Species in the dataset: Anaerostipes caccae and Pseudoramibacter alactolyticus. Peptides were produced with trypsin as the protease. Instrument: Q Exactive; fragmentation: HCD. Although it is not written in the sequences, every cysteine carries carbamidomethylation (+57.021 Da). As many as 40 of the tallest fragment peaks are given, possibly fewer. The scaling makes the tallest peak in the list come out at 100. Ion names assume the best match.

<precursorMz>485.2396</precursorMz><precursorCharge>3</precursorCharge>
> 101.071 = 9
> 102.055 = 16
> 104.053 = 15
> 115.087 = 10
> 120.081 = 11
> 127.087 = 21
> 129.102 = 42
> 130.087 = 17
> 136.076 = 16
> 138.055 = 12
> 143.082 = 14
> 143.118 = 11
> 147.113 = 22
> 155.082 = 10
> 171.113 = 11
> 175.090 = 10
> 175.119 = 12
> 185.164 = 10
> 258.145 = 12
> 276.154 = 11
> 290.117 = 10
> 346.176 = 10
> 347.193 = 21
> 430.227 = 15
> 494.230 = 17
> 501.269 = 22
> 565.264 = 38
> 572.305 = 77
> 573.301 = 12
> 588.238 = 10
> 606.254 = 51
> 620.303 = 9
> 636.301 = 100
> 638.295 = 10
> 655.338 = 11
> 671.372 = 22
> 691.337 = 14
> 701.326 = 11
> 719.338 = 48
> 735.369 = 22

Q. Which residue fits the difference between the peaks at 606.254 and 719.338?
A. Observed 113.084, residue mass 113.084, matched to leucine or isoleucine (L/I).

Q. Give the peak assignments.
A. y1 147.11, y2 276.15, y3 347.19, y4 494.23, y5 565.26, y6 636.30, y7 735.37, b5 606.25, b6 719.34, y1-H2O 129.10, y1-NH3 130.09, y2-H2O 258.15, y4-CH4SO 430.23, y5-CH4SO 501.27, y6-CH4SO 572.31, y7-CH4SO 671.37, b5-H2O 588.24, b6-CH4SO 655.34, b6-H2O 701.33, int. AA-CO 115.09, int. AA 143.08, int. VA-CO 143.12, int. VA 171.11, int. AAM(ox) 290.12, E immonium 102.06, M immonium 104.05

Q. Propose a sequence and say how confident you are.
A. M(ox)NKSELVAAM(ox)AEK, secure

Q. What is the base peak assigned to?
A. Ion: y6. m/z: 636.301. Corresponds to the last 6 residues (AAMAEK), charge 1+.

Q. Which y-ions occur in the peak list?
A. y1, y2, y3, y4, y5, y6 and y7.

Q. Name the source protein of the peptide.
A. DNA-binding protein HU (hup, E6MGM2, Pseudoramibacter alactolyticus), residues 1 to 13.